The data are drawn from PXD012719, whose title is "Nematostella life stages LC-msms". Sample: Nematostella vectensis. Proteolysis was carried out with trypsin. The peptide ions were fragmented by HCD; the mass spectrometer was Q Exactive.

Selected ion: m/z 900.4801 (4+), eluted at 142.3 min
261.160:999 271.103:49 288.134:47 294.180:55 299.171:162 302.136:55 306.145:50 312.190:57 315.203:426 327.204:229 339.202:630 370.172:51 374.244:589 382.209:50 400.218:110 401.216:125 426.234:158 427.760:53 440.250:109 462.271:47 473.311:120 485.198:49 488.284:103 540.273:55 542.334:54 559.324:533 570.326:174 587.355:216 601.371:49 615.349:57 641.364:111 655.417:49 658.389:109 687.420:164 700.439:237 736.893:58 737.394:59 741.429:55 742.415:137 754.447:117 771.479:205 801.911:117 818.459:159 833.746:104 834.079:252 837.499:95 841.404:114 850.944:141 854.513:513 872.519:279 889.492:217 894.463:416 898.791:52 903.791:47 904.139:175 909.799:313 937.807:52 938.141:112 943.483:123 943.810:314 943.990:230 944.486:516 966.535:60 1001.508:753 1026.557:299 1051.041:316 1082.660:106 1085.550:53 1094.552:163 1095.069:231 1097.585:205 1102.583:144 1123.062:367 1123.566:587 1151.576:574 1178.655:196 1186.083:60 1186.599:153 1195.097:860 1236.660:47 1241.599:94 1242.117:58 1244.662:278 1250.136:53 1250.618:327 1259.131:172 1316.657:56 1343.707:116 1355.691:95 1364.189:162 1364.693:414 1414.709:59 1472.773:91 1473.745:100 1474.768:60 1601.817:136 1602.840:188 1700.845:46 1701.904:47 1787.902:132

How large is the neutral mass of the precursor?
Result 3597.891 Da; calc: (m/z − 1.00728) × 4.

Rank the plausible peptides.
IFLVNLATPLQSGGSVDVSVEEVFAHAMKPFPAK
P(correct): 99%

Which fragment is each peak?
261.160,b2
294.180,internal-TPL-H2O
299.171,internal-NLA
302.136,internal-SVD
312.190,internal-TPL
315.203,y3
327.204,internal-LVN
339.202,internal-PLQ
374.244,b3
400.218,internal-NLAT
401.216,y7-NH3++
426.234,internal-PLQS
440.250,internal-TPLQ
462.271,y4
473.311,b4
559.324,y5
570.326,b5-NH3
587.355,b5
687.420,y6
700.439,b6
736.893,y13++
737.394,y13++ 13C
754.447,b7-NH3
771.479,b7
818.459,y7
850.944,y15++
854.513,b8-H2O
872.519,b8
889.492,y8
894.463,y16++
909.799,y26+++
943.483,y27+++
943.810,y27+++ 13C
943.990,y17++
944.486,y17++ 13C
1001.508,y18++
1026.557,y9
1051.041,y19++
1082.660,b10
1085.550,y20-H2O++
1094.552,y20++
1097.585,y10
1123.062,y21++
1123.566,y21++ 13C
1151.576,y22++
1186.083,y23-H2O++
1195.097,y23++
1244.662,y11
1250.136,y24-H2O++
1250.618,y24-NH3++
1259.131,y24++
1355.691,b26++
1364.189,y26++
1364.693,y26++ 13C
1414.709,y27++
1472.773,y13
1601.817,y14
1787.902,y16

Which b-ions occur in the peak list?
b2, b3, b4, b5, b6, b7, b8, b10 and b26.